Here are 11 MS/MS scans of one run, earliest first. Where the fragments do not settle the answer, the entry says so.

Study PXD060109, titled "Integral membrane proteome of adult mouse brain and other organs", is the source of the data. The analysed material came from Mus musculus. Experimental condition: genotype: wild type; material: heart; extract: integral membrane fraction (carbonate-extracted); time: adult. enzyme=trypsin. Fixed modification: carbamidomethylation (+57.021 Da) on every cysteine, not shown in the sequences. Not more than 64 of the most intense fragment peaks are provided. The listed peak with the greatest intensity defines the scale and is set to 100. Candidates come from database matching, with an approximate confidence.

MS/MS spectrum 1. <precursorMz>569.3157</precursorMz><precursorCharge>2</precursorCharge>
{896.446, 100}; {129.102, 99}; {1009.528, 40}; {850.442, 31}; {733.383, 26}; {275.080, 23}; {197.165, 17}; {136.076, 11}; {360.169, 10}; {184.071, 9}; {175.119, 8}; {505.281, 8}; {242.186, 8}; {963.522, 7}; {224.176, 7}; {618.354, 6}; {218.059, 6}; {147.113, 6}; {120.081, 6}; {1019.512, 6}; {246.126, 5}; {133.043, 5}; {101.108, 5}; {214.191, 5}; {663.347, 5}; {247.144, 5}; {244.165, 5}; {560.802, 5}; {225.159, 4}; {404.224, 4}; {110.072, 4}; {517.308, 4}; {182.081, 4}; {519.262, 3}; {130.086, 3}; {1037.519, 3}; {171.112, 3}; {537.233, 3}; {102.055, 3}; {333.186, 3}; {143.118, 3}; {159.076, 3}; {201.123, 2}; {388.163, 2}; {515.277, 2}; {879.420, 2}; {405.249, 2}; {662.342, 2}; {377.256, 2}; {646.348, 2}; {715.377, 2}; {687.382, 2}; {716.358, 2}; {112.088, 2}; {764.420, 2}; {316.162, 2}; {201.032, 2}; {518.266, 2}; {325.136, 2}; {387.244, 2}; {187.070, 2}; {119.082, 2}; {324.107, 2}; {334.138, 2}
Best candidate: KIYS(fo)TLAGTR
Est. probability: 0.75
Other possibilities: KIYST(fo)LAGTR (0.15)
Marked peaks (best match): y1 = 175.119 | y3 = 333.186 | y4 = 404.224 | y5 = 517.308 | y6 = 618.354 | y7 = 733.383 | y8 = 896.446 | y9 = 1009.528 | b2 = 242.186 | b3 = 405.249 | b9 = 963.522 | y3-17 = 316.162 | y7-18 = 715.377 | y7-17 = 716.358 | y8-17 = 879.420 | b2-18 = 224.176 | b2-17 = 225.159 | a1 = 101.108 | a2 = 214.191 | a3 = 377.256 | precursor-17^2 = 560.802 | GT internal = 159.076 | imm(R-17) = 112.088 | imm(Y) = 136.076

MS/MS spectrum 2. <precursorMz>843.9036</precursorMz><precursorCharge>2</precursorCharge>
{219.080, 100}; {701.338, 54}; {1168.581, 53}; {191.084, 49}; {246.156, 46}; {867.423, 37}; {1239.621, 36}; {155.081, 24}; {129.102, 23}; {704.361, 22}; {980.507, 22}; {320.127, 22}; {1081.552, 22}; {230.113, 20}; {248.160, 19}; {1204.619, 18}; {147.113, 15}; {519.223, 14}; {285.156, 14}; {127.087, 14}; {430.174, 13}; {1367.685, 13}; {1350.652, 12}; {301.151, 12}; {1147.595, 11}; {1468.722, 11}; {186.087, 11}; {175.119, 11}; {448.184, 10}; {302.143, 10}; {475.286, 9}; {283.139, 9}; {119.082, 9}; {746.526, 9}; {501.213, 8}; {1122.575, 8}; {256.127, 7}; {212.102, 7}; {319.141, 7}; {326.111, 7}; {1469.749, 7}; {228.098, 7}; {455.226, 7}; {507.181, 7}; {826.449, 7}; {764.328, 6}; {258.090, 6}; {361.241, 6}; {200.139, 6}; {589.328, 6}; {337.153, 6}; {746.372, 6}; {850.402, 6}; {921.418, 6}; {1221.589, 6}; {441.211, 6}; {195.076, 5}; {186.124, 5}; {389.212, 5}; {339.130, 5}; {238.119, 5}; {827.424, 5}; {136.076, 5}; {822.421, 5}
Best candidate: M(ox)ATQASTLYS(fo)NNITK
Est. probability: 0.90
Other possibilities: none
Marked peaks: y1 = 147.113 | y2 = 248.160 | y3 = 361.241 | y4 = 475.286 | y5 = 589.328 | y6 = 704.361 | y7 = 867.423 | y8 = 980.507 | y9 = 1081.552 | y10 = 1168.581 | y11 = 1239.621 | y12 = 1367.685 | y13 = 1468.722 | b2 = 219.080 | b3 = 320.127 | b4 = 448.184 | b5 = 519.223 | y1-18 = 129.102 | y7-17 = 850.402 | y11-18 = 1221.589 | y12-17 = 1350.652 | b2-64 = 155.081 | b3-64 = 256.127 | b4-18 = 430.174 | b5-64 = 455.226 | b5-18 = 501.213 | a2 = 191.084 | TQ-18 internal = 212.102 | TQ internal = 230.113 | ATQ-18 internal = 283.139 | ATQ internal = 301.151 | YS(fo)NN internal = 507.181 | imm(Y) = 136.076

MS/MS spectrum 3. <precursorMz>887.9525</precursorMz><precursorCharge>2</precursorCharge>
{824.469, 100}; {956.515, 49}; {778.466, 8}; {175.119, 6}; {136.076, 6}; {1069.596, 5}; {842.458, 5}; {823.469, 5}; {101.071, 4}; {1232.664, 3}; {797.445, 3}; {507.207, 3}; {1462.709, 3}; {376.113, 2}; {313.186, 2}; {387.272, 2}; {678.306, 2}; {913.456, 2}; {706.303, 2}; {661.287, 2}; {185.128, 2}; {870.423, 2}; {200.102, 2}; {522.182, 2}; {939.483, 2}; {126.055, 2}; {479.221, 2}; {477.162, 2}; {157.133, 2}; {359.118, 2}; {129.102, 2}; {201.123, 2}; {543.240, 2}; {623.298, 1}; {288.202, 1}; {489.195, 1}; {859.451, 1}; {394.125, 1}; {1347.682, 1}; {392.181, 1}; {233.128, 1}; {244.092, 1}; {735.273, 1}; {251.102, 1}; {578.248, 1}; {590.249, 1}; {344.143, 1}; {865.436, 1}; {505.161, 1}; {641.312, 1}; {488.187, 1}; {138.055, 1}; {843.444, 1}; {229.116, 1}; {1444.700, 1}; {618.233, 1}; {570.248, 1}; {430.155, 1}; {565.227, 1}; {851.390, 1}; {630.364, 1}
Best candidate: IAQS(fo)DYIPTQQDVLR
Est. probability: 0.90
Other possibilities: none
Marked peaks: y1 = 175.119 | y2 = 288.202 | y3 = 387.272 | y8 = 956.515 | y9 = 1069.596 | y10 = 1232.664 | y11 = 1347.682 | y12 = 1462.709 | b2 = 185.128 | b3 = 313.186 | b5 = 543.240 | b6 = 706.303 | y8-17 = 939.483 | y12-18 = 1444.700 | a2 = 157.133 | a6 = 678.306 | QS(fo)D internal = 359.118 | S(fo)DY-18 internal = 376.113 | DYI internal = 392.181 | S(fo)DY internal = 394.125 | AQS(fo)D internal = 430.155 | S(fo)DYI internal = 507.207 | QS(fo)DY internal = 522.182 | PTQQD internal = 570.248 | imm(Q) = 101.071 | imm(Y) = 136.076

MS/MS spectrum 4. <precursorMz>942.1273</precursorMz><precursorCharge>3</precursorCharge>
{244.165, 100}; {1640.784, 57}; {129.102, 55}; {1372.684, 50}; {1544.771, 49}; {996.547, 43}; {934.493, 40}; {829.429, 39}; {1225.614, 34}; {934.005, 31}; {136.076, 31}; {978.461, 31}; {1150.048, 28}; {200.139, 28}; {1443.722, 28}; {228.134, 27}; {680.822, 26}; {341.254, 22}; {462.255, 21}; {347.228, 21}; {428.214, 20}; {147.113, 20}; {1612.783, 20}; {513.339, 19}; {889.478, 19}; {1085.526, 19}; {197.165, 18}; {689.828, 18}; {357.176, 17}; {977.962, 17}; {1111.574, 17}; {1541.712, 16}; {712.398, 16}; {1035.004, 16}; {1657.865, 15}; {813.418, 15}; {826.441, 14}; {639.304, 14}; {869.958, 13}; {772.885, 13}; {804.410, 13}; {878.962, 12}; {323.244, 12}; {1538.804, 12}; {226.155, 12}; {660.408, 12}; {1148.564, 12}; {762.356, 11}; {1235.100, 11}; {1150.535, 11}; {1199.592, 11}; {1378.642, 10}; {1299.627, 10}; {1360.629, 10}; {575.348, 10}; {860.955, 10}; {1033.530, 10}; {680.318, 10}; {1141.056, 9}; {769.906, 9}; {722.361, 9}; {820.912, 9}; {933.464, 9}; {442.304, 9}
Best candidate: no confident match

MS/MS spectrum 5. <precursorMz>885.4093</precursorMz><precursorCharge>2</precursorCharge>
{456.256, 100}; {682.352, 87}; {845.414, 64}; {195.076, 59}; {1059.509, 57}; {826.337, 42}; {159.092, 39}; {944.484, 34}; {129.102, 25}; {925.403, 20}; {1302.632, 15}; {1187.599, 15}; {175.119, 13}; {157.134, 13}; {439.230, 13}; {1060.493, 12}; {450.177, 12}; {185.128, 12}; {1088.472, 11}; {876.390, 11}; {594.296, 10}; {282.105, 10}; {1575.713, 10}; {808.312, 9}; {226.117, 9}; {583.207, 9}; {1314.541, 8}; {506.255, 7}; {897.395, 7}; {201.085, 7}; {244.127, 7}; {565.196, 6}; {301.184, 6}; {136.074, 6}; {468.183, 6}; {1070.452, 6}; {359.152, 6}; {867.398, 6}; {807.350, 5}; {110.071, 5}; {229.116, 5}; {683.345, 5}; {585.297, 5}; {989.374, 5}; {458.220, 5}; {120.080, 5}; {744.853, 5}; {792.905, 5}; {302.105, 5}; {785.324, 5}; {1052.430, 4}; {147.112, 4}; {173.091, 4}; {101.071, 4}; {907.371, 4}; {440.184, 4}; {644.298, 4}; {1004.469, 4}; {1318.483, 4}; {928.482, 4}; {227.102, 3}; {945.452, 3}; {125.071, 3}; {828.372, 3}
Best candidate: PD(-h2o)SWDKDVYPEPPSR
Est. probability: 0.90
Other possibilities: none
Marked peaks: y1 = 175.119 | y4 = 456.256 | y5 = 585.297 | y6 = 682.352 | y7 = 845.414 | y8 = 944.484 | y9 = 1059.509 | y10 = 1187.599 | y10^2 = 594.296 | y11 = 1302.632 | y12^2 = 744.853 | b2 = 195.076 | b3 = 282.105 | b4 = 468.183 | b5 = 583.207 | b7 = 826.337 | b8 = 925.403 | b9 = 1088.472 | y4-17 = 439.230 | y14-17^2 = 828.372 | b4-18 = 450.177 | b5-18 = 565.196 | b7-18 = 808.312 | b9-18 = 1070.452 | precursor-18^2 = 876.390 | PE internal = 227.102 | DK internal = 244.127 | DKDV internal = 458.220 | imm(Y) = 136.074 | imm(W) = 159.092

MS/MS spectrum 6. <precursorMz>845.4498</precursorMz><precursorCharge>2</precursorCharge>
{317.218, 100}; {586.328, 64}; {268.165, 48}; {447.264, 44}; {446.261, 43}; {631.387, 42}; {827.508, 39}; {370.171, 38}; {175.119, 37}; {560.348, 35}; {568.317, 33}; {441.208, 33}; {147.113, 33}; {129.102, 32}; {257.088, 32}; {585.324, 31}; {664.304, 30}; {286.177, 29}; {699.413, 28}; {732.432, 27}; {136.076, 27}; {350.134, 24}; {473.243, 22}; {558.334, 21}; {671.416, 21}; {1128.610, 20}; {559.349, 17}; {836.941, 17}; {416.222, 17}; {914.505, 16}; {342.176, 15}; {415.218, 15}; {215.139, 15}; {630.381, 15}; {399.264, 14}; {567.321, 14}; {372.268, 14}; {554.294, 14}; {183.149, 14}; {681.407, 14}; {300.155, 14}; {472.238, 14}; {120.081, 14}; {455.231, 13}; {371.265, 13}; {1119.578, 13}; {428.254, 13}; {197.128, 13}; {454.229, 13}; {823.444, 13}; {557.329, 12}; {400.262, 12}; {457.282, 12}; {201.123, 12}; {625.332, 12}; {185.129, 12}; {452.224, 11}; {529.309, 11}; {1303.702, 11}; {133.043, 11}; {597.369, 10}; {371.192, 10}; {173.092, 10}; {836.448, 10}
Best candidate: (fo)-NNIALALEVTYRER
Est. probability: 0.90
Other possibilities: none
Marked peaks: y1 = 175.119 | y6 = 823.444 | b2 = 257.088 | b3 = 370.171 | b4 = 441.208 | b5 = 554.294 | b6 = 625.332 | y9-17 = 1119.578 | y11-17 = 1303.702 | a3 = 342.176 | precursor-18^2 = 836.448 | precursor-17^2 = 836.941 | imm(Y) = 136.076

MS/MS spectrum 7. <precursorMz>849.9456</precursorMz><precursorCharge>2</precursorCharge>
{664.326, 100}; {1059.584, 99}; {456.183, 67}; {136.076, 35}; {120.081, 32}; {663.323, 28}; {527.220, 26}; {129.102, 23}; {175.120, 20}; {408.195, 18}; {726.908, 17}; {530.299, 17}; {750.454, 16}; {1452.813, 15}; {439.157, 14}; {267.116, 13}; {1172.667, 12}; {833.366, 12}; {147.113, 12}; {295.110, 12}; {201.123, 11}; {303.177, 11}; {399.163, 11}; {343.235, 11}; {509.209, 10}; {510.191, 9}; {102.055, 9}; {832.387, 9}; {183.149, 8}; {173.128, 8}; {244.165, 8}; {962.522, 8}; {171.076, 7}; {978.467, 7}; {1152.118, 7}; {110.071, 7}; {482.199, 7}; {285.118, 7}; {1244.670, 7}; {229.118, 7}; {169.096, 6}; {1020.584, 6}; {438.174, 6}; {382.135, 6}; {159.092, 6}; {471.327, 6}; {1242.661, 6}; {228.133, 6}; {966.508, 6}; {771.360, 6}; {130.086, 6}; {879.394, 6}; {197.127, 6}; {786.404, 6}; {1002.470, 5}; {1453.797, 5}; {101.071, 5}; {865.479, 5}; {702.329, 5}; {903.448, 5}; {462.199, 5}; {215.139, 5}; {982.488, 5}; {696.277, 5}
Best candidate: (fo)-AANNGALPPDLSYIVR
Est. probability: 0.70
Other possibilities: none of these (0.30)
Marked peaks: y1 = 175.120 | y6 = 750.454 | y7 = 865.479 | y8 = 962.522 | y9 = 1059.584 | y9^2 = 530.299 | y10 = 1172.667 | b2 = 171.076 | b3 = 285.118 | b4 = 399.163 | b5 = 456.183 | b6 = 527.220 | b4-17 = 382.135 | b5-18 = 438.174 | b5-17 = 439.157 | b6-18 = 509.209 | b6-17 = 510.191 | LS-28 internal = 173.128 | LS internal = 201.123 | DL internal = 229.118 | imm(Y) = 136.076

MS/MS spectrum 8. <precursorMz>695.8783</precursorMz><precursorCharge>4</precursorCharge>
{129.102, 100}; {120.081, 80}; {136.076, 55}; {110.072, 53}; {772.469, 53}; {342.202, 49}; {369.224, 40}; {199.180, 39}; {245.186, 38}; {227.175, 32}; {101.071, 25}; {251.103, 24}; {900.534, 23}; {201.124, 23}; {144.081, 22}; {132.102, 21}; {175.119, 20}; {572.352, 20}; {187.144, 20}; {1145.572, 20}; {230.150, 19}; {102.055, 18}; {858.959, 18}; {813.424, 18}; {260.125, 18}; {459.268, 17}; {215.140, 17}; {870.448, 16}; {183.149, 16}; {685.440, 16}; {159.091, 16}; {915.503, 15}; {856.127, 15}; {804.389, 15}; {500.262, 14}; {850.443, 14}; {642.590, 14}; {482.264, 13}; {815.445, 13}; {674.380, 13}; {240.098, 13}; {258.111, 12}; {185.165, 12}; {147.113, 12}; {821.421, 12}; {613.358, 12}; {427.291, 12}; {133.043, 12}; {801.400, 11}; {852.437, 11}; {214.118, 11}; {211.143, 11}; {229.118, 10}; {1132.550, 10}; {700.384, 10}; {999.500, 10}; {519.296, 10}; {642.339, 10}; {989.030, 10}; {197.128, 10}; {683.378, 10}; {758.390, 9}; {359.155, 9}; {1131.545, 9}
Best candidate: ITKFENAFLSHVIS(fo)QHQSLLGNIR
Est. probability: 0.55
Other possibilities: ITKFENAFLS(fo)HVISQHQSLLGNIR (0.20); none of these (0.25)
Marked peaks (best match): y1 = 175.119 | y4 = 459.268 | y5 = 572.352 | y6 = 685.440 | y7 = 772.469 | y8 = 900.534 | y9^2 = 519.296 | y14^2 = 815.445 | y15^2 = 858.959 | y16^2 = 915.503 | y17^2 = 989.030 | y18^3 = 683.378 | y21^3 = 813.424 | y22^3 = 856.127 | b2 = 215.140 | y15-17^2 = 850.443 | b2-18 = 197.128 | a2 = 187.144 | imm(Q) = 101.071 | imm(E) = 102.055 | imm(H) = 110.072 | imm(F) = 120.081

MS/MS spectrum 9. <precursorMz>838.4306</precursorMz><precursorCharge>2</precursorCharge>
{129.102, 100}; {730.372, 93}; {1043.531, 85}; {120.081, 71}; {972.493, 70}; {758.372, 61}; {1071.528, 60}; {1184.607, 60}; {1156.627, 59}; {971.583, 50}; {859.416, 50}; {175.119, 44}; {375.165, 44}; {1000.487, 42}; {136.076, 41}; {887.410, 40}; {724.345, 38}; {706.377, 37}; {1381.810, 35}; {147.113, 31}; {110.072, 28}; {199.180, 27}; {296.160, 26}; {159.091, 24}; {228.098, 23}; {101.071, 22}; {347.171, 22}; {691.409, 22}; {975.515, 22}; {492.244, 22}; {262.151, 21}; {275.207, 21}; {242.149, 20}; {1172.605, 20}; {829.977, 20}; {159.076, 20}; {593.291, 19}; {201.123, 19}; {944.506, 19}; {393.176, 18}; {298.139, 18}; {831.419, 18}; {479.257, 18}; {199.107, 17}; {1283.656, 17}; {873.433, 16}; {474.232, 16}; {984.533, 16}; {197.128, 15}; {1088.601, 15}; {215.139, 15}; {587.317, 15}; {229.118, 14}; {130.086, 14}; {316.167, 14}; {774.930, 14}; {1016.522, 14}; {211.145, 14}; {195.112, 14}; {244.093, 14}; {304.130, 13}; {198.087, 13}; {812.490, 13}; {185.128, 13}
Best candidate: no peptide assigned

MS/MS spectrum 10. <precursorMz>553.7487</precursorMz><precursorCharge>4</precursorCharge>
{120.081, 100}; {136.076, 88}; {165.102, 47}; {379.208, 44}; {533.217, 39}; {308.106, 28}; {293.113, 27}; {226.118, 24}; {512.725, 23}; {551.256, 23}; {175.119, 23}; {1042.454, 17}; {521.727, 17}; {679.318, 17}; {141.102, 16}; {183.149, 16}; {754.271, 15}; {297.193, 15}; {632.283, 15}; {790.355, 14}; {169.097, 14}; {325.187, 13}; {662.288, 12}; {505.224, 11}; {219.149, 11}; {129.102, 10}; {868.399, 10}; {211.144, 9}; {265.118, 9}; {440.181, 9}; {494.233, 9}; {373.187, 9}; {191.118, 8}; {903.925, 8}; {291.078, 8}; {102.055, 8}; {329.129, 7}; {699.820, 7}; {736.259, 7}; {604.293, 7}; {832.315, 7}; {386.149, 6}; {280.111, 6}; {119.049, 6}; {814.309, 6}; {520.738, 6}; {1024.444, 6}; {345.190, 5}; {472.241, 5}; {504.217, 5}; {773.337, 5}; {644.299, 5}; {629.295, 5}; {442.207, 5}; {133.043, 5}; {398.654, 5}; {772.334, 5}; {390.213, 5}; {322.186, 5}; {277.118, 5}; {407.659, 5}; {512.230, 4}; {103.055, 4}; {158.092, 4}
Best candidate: FCPAGVYEFVPLEQGDGFR, carrying an aluminium ion in place of three protons (+23.958 Da) at an undetermined site
Est. probability: 0.90
Other possibilities: none
Marked peaks: y1 = 175.119 | y2 = 322.186 | y3 = 379.208 | y4 = 494.233 | y5 = 551.256 | y6 = 679.318 | y7 = 832.315 | y9 = 1042.454 | y9^2 = 521.727 | b2 = 308.106 | b5 = 533.217 | b6 = 632.283 | y1-17 = 158.092 | y6-17 = 662.288 | y7-18 = 814.309 | y7-18^2 = 407.659 | y9-18 = 1024.444 | y9-18^2 = 512.725 | a2 = 280.111 | a5 = 505.224 | a6 = 604.293 | PA-28 internal = 141.102 | PA internal = 169.097 | PL-28 internal = 183.149 | PL internal = 211.144 | PAG internal = 226.118 | YE-28 internal = 265.118 | EF internal = 277.118 | YE internal = 293.113 | PAGV internal = 325.187 | CPA internal = 329.129 | CPAG internal = 386.149 | YEF internal = 440.181 | imm(E) = 102.055 | imm(F) = 120.081 | imm(C(cam)) = 133.043 | imm(Y) = 136.076

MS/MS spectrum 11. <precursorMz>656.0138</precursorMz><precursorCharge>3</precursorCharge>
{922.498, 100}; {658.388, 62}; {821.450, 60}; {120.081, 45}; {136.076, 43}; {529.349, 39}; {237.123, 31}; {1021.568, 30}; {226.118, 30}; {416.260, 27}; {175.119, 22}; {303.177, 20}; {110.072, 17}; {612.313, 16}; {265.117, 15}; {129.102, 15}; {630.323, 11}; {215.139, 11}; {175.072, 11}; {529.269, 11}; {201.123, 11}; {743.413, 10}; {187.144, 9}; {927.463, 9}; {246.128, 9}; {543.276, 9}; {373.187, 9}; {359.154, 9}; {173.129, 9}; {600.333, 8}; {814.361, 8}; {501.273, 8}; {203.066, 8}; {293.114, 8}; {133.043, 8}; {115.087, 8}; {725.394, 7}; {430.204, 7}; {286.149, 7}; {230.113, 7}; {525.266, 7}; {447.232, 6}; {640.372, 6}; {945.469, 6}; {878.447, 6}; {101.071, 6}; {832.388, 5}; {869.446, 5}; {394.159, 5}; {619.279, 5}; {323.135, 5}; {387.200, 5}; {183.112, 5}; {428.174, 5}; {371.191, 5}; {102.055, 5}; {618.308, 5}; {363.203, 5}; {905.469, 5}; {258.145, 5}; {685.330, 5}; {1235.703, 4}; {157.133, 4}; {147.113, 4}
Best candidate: S(fo)SPQFGVTLVTYELLQR
Est. probability: 0.30
Other possibilities: SS(fo)PQFGVTLVTYELLQR (0.30); (fo)-SSPQFGVTLVTYELLQR (0.20); SSPQFGVT(fo)LVTYELLQR (0.05); none of these (0.15)
Marked peaks (best match): y1 = 175.119 | y2 = 303.177 | y3 = 416.260 | y4 = 529.349 | y5 = 658.388 | y6 = 821.450 | y7 = 922.498 | y8 = 1021.568 | y10 = 1235.703 | b2 = 203.066 | b4 = 428.174 | b8 = 832.388 | b9 = 945.469 | y2-17 = 286.149 | y5-18 = 640.372 | y7-17 = 905.469 | b9-18 = 927.463 | a2 = 175.072 | VT-28 internal = 173.129 | VT-18 internal = 183.112 | TL-28 internal = 187.144 | VT internal = 201.123 | TL internal = 215.139 | PQ internal = 226.118 | TY-28 internal = 237.123 | GVT internal = 258.145 | TY internal = 265.117 | YE internal = 293.114 | PQF internal = 373.187 | TYE internal = 394.159 | PQFGVT internal = 630.323 | imm(Q) = 101.071 | imm(E) = 102.055 | imm(F) = 120.081 | imm(Y) = 136.076